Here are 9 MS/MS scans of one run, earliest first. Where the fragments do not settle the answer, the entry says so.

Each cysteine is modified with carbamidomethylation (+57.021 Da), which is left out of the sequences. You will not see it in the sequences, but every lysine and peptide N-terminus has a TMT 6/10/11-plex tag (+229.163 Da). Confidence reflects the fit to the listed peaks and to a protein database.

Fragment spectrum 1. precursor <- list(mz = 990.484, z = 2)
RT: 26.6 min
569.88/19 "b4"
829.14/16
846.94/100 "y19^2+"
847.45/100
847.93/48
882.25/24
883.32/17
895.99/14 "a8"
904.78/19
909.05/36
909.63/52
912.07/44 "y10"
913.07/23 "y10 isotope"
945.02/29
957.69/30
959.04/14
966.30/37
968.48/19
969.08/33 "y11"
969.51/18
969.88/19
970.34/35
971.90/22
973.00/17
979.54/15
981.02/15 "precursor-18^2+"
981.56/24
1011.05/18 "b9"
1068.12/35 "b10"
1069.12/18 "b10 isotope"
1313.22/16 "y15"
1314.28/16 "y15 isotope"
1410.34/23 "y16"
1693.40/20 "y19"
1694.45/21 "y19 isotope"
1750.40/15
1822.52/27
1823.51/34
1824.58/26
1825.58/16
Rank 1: GP(+15.99)P(+15.99)GPP(+15.99)GSSGP(+15.99)P(+15.99)GPAGATGR, 15%; GP(+15.99)P(+15.99)GPP(+15.99)GSSGPP(+15.99)GP(+15.99)AGATGR, 15%
These differ only in where the modification sits.

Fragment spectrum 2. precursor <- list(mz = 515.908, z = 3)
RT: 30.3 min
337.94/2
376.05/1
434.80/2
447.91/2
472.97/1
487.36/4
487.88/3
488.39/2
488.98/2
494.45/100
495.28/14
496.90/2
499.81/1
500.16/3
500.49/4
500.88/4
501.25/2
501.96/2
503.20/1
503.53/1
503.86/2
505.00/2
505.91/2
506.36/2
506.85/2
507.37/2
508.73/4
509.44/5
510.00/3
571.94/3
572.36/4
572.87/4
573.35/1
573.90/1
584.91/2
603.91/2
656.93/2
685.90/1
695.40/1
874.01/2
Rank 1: no reliable match

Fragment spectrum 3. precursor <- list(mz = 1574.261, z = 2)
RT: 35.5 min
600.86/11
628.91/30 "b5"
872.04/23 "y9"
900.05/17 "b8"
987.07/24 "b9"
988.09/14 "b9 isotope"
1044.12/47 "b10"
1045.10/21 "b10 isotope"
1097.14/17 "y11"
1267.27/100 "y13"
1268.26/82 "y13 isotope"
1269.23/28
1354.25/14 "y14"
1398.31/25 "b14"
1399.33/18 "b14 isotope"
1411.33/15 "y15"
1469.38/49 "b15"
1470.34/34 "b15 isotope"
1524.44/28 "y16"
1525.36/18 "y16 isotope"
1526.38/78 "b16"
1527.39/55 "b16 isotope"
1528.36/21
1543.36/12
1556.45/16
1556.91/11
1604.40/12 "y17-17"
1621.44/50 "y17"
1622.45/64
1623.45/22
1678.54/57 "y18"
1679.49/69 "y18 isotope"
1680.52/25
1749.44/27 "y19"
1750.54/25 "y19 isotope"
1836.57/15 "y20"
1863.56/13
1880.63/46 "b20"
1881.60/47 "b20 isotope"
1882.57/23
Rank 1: GPTGSP(+15.99)GTSGPP(+15.99)GSAGPP(+15.99)GSP(+15.99)GPQGSTGPQGIR, 30%

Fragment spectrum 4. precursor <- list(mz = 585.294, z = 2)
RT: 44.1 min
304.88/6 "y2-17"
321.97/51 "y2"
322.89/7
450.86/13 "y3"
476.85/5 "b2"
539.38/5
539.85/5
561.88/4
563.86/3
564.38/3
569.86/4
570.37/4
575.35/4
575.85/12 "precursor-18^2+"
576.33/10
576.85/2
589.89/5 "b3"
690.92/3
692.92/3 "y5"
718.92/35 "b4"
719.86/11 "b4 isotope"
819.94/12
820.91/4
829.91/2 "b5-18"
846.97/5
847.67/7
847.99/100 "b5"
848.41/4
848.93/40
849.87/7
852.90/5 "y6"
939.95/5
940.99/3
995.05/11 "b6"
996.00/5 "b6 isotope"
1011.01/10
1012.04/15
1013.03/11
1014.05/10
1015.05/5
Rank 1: SCLEEFR, 95%
PTMs: only the fixed ones
Formula: C47[13C]4H81N12[15N]O16S
Matched intensity: 58%
Cleavages seen: 6 of 6
Residues the ladder does not order: none

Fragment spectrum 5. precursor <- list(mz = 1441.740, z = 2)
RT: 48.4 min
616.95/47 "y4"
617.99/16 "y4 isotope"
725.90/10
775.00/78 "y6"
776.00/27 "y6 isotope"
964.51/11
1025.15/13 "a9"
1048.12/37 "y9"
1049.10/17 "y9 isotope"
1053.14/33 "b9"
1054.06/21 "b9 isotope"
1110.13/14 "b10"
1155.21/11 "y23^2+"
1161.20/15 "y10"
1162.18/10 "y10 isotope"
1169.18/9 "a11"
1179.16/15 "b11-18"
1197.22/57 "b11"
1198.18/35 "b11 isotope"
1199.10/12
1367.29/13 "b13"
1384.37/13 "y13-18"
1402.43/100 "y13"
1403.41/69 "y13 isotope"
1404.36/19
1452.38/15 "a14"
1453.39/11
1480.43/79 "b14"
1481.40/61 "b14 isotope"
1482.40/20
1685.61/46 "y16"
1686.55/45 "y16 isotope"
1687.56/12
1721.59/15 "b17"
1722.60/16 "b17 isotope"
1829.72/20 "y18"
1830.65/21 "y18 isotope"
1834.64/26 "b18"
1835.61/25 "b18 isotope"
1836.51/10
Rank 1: GETGP(+15.99)P(+15.99)GPVGSP(+15.99)GLP(+15.99)GAIGTDGTP(+15.99)GAK, 20%; GETGPP(+15.99)GP(+15.99)VGSP(+15.99)GLP(+15.99)GAIGTDGTP(+15.99)GAK, 20%
These differ only in where the modification sits.

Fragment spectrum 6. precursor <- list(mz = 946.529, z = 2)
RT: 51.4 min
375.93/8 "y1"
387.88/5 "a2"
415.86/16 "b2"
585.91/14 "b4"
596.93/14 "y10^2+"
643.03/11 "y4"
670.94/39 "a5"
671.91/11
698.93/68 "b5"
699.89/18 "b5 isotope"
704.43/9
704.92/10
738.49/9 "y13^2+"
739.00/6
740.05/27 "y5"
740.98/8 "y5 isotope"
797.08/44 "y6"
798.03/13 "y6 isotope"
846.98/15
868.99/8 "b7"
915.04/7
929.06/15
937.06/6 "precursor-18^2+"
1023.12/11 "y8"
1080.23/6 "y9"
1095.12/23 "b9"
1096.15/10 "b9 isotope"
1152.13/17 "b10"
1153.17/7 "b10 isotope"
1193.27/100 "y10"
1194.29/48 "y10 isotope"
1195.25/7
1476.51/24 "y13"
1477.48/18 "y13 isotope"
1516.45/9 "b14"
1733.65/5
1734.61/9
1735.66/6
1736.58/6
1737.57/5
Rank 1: GEP(+15.99)GLP(+15.99)GPEGPPGLK, 70%

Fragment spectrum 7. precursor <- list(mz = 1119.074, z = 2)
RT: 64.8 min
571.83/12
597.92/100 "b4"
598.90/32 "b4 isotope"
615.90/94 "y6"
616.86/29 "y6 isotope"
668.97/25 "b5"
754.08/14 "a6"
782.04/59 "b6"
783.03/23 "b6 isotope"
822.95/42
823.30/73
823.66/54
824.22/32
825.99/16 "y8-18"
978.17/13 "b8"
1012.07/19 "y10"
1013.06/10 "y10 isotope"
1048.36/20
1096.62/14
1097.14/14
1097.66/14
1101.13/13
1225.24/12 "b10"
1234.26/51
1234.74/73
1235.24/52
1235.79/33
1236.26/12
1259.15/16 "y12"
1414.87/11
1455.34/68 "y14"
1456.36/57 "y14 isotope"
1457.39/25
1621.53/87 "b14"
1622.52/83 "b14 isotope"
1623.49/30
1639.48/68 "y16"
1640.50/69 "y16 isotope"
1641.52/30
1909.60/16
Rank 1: VGPDALPVSCPALN(+0.98)TPADGR, 55%

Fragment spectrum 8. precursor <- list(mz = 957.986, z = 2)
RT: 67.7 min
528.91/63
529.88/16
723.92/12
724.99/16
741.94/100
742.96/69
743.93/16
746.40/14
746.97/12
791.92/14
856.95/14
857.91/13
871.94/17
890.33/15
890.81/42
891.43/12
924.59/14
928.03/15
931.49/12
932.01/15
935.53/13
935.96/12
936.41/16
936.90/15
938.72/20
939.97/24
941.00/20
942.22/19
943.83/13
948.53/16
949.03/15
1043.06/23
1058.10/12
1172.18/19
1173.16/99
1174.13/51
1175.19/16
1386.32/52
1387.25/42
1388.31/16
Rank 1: not identified

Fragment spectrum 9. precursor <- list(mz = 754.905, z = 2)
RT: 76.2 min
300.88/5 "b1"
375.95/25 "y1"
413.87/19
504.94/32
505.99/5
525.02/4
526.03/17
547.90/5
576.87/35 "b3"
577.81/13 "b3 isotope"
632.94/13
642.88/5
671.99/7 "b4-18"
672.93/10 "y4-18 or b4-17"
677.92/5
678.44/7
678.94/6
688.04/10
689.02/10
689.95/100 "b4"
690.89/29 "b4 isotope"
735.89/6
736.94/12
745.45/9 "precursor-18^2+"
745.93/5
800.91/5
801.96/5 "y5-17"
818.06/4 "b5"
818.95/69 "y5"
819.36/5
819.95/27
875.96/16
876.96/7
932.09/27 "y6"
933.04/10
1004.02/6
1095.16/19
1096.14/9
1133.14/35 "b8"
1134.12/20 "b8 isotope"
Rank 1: AEM(+15.99)LQN(+0.98)EAK, 85%; AEM(+15.99)LQ(+0.98)NEAK, 10%
These differ only in where the modification sits.
PTMs: oxidation on M3 and deamidation on N6
Formula: C58[13C]8H111N13[15N]2O22S
Matched intensity: 60%
Cleavages seen: 5 of 8
Residues the ladder does not order: E2-M3, N6-A8

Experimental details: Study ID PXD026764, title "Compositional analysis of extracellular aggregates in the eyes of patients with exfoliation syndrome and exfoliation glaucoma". The analysed material came from Homo sapiens. Recorded for this sample: material: lens capsule; fraction: 17% acetonitrile elution step. The proteins underwent trypsin digestion. Instrument = Orbitrap Fusion; fragmentation = CID. Fragment tolerance: 0.5 m/z.